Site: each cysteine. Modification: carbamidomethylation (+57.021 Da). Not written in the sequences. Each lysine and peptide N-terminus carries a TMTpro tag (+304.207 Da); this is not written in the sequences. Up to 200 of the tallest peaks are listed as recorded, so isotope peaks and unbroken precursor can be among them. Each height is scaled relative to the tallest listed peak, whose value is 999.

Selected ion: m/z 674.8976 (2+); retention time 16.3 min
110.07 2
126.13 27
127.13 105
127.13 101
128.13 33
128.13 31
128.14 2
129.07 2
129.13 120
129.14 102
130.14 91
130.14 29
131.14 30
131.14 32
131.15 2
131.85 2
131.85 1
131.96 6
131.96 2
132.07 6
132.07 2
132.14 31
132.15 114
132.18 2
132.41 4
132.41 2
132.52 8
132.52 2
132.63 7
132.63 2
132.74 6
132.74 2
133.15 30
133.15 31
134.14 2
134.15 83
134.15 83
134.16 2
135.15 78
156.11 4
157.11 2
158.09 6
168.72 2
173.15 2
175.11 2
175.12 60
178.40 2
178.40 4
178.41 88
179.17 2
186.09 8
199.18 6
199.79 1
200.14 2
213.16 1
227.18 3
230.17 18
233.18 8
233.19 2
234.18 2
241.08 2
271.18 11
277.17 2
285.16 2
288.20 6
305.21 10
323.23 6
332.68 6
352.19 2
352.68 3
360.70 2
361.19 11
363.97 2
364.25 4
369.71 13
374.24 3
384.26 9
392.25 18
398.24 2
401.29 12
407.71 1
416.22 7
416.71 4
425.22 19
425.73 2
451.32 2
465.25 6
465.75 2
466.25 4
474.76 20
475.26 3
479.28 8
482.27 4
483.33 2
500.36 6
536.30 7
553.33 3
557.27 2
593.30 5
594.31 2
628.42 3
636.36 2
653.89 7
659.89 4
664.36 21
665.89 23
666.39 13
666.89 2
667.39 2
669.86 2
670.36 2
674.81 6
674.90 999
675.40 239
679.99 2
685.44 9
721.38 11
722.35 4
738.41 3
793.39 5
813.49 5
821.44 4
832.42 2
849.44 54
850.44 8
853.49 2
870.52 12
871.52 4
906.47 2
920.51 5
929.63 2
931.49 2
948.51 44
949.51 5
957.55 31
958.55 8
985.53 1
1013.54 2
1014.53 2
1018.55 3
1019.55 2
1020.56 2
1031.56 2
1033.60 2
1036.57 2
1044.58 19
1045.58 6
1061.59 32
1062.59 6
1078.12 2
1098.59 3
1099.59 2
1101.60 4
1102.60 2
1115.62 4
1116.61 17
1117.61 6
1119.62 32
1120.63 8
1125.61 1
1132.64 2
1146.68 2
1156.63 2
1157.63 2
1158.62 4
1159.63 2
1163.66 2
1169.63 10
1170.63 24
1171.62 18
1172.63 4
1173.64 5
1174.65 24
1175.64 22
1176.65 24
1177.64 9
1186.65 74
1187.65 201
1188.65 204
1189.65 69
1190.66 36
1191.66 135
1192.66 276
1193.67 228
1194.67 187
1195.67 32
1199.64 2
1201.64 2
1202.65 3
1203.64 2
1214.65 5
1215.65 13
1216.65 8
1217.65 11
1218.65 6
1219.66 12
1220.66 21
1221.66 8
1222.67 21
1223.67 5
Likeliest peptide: SSGQGQVLLR
Confidence: very high
Alternatives: none
Modified residues: only the fixed ones | Mass error: +0.8 ppm | Intensity explained: 56% | Source protein: Extended synaptotagmin-1 (ESYT1, Q9BSJ8) | Precursor neutral mass: 1347.781 Da | Peptide ends: one end was not made by the enzyme | Order not shown by the fragments: none
What each peak is: [(126.13, "reporter ion"), (127.13, "reporter ion"), (127.13, "reporter ion"), (128.13, "reporter ion"), (128.13, "reporter ion"), (128.14, "reporter ion"), (129.13, "reporter ion"), (129.14, "reporter ion"), (130.14, "reporter ion"), (130.14, "reporter ion"), (131.14, "reporter ion"), (131.14, "reporter ion"), (131.15, "reporter ion"), (132.14, "reporter ion"), (132.15, "reporter ion"), (133.15, "reporter ion"), (133.15, "reporter ion"), (134.14, "reporter ion"), (134.15, "reporter ion"), (134.15, "reporter ion"), (134.16, "reporter ion"), (135.15, "reporter ion"), (157.11, "y1-H2O"), (158.09, "y1-NH3"), (175.12, "y1"), (271.18, "y2-NH3"), (285.16, "internal GQV"), (288.20, "y2"), (305.21, "intact tag"), (364.25, "a1"), (384.26, "y3-NH3"), (392.25, "b1"), (398.24, "internal GQVL"), (401.29, "y3"), (479.28, "b2"), (483.33, "y4-NH3"), (500.36, "y4"), (536.30, "b3"), (628.42, "y5"), (636.36, "a4"), (664.36, "b4"), (665.89, "p-H2O^2+"), (674.90, "p^2+"), (675.40, "p^2+ M+1"), (685.44, "y6"), (721.38, "b5"), (813.49, "y7"), (821.44, "a6"), (849.44, "b6"), (850.44, "b6 M+1"), (853.49, "y8-NH3"), (870.52, "y8"), (871.52, "y8 M+1"), (920.51, "a7"), (931.49, "b7-NH3"), (948.51, "b7"), (949.51, "b7 M+1"), (957.55, "y9"), (958.55, "y9 M+1"), (1033.60, "a8"), (1061.59, "b8"), (1062.59, "b8 M+1")]

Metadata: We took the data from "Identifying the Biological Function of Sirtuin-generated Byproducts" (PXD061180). The specimen is from Homo sapiens. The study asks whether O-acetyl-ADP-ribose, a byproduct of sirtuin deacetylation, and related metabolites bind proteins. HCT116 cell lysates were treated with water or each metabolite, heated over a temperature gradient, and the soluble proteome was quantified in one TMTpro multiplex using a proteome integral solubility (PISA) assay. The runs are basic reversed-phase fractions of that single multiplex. Protein digestion was performed with trypsin. The spectra come from Orbitrap Fusion Lumos, and fragmentation was by HCD.